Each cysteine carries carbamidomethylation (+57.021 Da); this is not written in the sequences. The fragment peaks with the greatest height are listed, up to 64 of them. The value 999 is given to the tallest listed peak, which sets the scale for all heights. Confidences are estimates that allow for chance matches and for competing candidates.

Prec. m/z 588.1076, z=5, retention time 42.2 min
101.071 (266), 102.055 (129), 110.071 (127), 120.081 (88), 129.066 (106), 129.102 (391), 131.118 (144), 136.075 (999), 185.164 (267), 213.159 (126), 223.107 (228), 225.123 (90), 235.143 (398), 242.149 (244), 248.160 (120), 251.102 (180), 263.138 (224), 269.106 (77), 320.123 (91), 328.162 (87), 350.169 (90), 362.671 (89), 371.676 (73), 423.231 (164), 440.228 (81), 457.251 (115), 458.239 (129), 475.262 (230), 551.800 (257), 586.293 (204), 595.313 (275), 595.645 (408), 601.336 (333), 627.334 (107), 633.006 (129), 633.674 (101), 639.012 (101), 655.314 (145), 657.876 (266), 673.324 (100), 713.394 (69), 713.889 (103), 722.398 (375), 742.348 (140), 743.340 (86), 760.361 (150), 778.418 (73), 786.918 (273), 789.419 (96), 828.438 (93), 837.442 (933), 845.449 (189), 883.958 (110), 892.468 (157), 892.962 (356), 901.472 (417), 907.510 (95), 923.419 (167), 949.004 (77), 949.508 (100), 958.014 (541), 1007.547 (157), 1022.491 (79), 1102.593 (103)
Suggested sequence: KQGGSQSSYVLQTEELVANKQQRETK - 0.99
Modified residues: none; Elemental formula: C123H206N38O45; Protein's organism: Homo sapiens; Observed mass: 2935.502 Da; Residues whose order the peaks leave open: K1-S5, A18-K20, Q21-E24, T25-K26
Peak assignments: 101.071: imm Q; 102.055: imm E; 120.081: b2-H2O 2+; 129.102: y1-H2O; 136.075: imm Y; 185.164: internal VL-CO; 213.159: internal VL; 223.107: internal SY-CO; 235.143: internal YV-CO; 242.149: internal LQ; 248.160: y2; 251.102: internal SY; 263.138: internal YV; 328.162: b7-H2O 2+; 350.169: internal SYV; 371.676: b8-H2O 2+; 440.228: b5-H2O; 458.239: b5; 551.800: y9 2+; 586.293: b6; 601.336: y10 2+; 639.012: y16 3+; 655.314: b7-H2O; 657.876: y11 2+; 673.324: b7; 713.394: y12-H2O 2+; 713.889: y12-NH3 2+; 722.398: y12 2+; 742.348: b8-H2O; 760.361: b8; 786.918: y13 2+; 789.419: y6; 828.438: y14-H2O 2+; 837.442: y14 2+; 892.468: y15-H2O 2+; 892.962: y15-NH3 2+; 901.472: y15 2+; 923.419: b9; 949.004: y16-H2O 2+; 949.508: y16-NH3 2+; 958.014: y16 2+; 1007.547: y17 2+; 1022.491: b10; 1102.593: y9

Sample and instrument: The sample comes from Homo sapiens. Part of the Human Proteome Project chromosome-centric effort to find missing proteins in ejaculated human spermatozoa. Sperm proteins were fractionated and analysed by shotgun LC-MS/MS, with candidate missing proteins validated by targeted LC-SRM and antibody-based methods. Conditions of this sample: material: ejaculated spermatozoa. The digest was prepared with trypsin. These are HCD spectra.